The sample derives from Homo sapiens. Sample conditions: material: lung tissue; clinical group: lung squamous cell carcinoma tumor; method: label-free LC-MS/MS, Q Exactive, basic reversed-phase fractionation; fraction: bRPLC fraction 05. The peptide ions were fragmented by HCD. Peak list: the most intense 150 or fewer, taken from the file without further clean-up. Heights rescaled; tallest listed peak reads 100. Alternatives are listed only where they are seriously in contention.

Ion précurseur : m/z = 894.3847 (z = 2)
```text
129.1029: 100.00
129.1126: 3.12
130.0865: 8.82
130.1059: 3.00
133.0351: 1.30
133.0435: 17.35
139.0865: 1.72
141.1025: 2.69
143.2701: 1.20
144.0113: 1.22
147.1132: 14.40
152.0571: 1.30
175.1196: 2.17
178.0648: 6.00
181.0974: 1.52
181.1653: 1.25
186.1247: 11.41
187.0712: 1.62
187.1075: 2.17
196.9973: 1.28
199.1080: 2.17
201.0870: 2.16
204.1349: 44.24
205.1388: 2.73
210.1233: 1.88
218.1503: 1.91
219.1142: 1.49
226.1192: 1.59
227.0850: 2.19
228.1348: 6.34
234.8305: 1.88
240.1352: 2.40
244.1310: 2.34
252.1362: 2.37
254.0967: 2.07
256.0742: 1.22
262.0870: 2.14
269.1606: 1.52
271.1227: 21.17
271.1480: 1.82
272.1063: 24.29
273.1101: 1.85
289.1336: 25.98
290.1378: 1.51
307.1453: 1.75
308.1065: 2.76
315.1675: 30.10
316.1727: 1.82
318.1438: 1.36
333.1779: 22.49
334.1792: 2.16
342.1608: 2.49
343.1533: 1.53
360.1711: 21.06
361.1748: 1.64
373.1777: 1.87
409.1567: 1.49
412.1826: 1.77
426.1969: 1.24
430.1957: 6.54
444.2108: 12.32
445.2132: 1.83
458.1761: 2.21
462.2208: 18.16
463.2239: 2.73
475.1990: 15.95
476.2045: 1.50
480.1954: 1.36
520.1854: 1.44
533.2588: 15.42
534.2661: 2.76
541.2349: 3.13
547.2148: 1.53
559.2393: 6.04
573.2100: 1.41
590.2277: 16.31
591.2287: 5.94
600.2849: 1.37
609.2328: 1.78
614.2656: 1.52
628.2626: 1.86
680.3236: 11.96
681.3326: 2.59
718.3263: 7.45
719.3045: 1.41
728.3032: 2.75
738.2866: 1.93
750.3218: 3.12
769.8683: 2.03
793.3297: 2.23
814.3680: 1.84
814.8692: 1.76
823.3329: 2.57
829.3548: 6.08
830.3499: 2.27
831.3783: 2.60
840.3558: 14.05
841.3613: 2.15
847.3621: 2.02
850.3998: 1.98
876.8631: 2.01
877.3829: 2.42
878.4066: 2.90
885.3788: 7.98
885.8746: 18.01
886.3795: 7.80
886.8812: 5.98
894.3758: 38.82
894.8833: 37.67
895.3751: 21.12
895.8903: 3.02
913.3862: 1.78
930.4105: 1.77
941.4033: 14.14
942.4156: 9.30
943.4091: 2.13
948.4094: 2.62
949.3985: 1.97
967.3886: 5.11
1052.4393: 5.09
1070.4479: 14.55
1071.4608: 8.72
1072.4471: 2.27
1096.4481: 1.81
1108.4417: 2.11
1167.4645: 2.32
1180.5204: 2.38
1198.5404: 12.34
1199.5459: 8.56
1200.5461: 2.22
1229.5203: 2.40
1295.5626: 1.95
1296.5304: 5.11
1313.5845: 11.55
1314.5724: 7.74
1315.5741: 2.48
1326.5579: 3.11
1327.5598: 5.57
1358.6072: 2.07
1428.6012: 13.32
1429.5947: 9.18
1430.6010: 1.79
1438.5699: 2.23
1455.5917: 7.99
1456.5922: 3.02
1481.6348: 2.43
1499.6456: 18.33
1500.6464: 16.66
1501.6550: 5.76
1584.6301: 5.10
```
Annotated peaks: y(1) 147.11, y(2) 204.13, y(3) 333.18, y(4) 462.22, y(5) 533.26, y(6) 680.32, y(7) 840.36, y(8) 941.40, y(9) 1070.45, y(10) 1198.54, y(11) 1313.58, y(12) 1428.60, y(13) 1499.65, y(13)++ 750.32, y(14)++ 814.37, b(2) 289.13, b(3) 360.17, b(4) 475.20, b(5) 590.23, b(6) 718.33, b(7) 847.36, b(8) 948.41, b(9) 1108.44, b(10)++ 628.26, b(11) 1326.56, b(12) 1455.59, b(12)++ 728.30, b(13) 1584.63, y(1)-H2O 129.10, y(1)-NH3 130.09, y(2)-H2O 186.12, y(2)-NH3 187.11, y(3)-H2O 315.17, y(4)-H2O 444.21, y(7)-NH3 823.33, y(9)-H2O 1052.44, y(10)-H2O 1180.52, y(11)-H2O 1295.56, y(11)-NH3 1296.53, y(13)-H2O 1481.63, b(2)-H2O 271.12, b(2)-NH3 272.11, b(3)-H2O 342.16, b(4)-NH3 458.18, b(7)-H2O 829.35, b(8)-H2O 930.41, b(12)-NH3 1438.57, a(1) 133.04, precursor-H2O++ 885.38, precursor-NH3++ 885.87, internal AD 187.07, internal AE 201.09, internal FA 219.11, internal DK 244.13, internal TC[Carbamidomethyl] 262.09, internal C[Carbamidomethyl]F 308.11, internal TC[Carbamidomethyl]F 409.16, internal KADD 430.20, internal TC[Carbamidomethyl]FA 480.20, y(1)-H2O isotope 130.11, y(2) isotope 205.14, b(2)-NH3 isotope 273.11, b(2) isotope 290.14, y(3)-H2O isotope 316.17, y(3) isotope 334.18, b(3) isotope 361.17, y(4)-H2O isotope 445.21, y(4) isotope 463.22, b(4) isotope 476.20, y(5) isotope 534.27, b(5) isotope 591.23, y(6) isotope 681.33, y(14)++ isotope 814.87, y(7) isotope 841.36, precursor-NH3++ isotope 886.38, precursor-NH3++ 2nd isotope 886.88, y(10) isotope 1199.55, y(10) 2nd isotope 1200.55, y(12) isotope 1429.59, y(12) 2nd isotope 1430.60, b(12) isotope 1456.59, y(13) isotope 1500.65, y(13) 2nd isotope 1501.66
Call: C[Carbamidomethyl]KADDKETC[Carbamidomethyl]FAEEGK
Probability correct: 99%
Mods: carbamidomethylation on C1 and carbamidomethylation on C9
Precursor error: +2.6 ppm
Intensity explained: 74%
Bond coverage: 14 of 14
Protein: Albumin (ALB, P02768)
Location: 583-597
Protein's organism: Homo sapiens